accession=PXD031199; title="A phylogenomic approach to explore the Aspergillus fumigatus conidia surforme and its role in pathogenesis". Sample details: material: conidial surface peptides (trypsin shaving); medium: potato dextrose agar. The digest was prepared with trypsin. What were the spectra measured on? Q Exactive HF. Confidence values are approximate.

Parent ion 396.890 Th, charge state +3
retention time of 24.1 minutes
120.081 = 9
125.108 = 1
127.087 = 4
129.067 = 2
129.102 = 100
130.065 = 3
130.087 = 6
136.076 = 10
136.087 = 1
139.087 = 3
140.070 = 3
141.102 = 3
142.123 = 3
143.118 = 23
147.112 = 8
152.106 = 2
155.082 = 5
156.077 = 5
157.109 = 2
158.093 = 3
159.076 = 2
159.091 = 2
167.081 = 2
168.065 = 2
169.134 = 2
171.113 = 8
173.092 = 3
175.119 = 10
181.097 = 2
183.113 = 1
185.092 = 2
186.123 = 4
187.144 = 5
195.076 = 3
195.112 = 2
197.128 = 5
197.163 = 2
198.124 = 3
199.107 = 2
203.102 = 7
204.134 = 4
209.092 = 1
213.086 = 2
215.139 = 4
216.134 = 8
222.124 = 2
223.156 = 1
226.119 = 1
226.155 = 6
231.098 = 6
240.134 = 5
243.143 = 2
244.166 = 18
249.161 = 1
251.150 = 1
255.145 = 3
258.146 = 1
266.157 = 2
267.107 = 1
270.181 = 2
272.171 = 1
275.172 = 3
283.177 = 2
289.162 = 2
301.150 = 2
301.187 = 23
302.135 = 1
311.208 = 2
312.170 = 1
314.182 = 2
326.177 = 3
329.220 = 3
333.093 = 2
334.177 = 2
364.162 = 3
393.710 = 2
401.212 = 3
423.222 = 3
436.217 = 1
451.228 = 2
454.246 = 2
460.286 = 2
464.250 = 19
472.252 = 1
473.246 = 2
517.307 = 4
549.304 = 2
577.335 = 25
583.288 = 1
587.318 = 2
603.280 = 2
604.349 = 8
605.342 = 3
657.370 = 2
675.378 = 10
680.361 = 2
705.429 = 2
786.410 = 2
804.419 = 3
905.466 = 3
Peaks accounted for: 147.112: y1 +K, 204.134: y2 +G, 275.172: y3 +A, 460.286: y5 +GK, 517.307: y6 +G, 604.349: y7 +S, 675.378: y8 +A, 804.419: y9 +E, 905.466: y10 +T, 171.113: b2 +AV, 129.102: y1-H2O, 130.087: y1-NH3, 186.123: y2-H2O, 258.146: y3-NH3, 587.318: y7-NH3, 657.370: y8-H2O, 393.710: y9-H2O++, 143.118: a2
Best hit: AVLTEASGGKAGK (confident, 98%)
PTMs: none
Molecular formula: C50H89N15O18
Bonds covered: 10 of 12